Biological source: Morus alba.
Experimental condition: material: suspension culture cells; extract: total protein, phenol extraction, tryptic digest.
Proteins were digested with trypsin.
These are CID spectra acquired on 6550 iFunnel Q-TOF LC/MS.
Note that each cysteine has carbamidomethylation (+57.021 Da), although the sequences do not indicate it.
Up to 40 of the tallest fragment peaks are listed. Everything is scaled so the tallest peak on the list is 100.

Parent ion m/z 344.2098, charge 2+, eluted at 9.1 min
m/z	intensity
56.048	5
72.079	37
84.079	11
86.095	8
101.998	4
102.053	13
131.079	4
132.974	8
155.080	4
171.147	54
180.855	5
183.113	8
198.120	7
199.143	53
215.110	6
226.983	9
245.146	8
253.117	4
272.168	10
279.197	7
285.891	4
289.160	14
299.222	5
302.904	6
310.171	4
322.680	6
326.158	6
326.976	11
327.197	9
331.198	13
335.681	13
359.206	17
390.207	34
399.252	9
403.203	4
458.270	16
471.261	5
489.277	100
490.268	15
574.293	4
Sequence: VVVTGGR
Probability: 0.80
Runners-up: none found
Fragment ions:
56.048	5	?
72.079	37	immonium V
84.079	11	?
86.095	8	?
101.998	4	?
102.053	13	?
131.079	4	?
132.974	8	?
155.080	4	?
171.147	54	a2
180.855	5	?
183.113	8	?
198.120	7	?
199.143	53	b2
215.110	6	y2-NH3
226.983	9	?
245.146	8	?
253.117	4	?
272.168	10	?
279.197	7	?
285.891	4	?
289.160	14	y3
299.222	5	?
302.904	6	?
310.171	4	?
322.680	6	?
326.158	6	?
326.976	11	?
327.197	9	?
331.198	13	?
335.681	13	?
359.206	17	?
390.207	34	y4
399.252	9	b4
403.203	4	?
458.270	16	?
471.261	5	y5-H2O
489.277	100	y5
490.268	15	?
574.293	4	?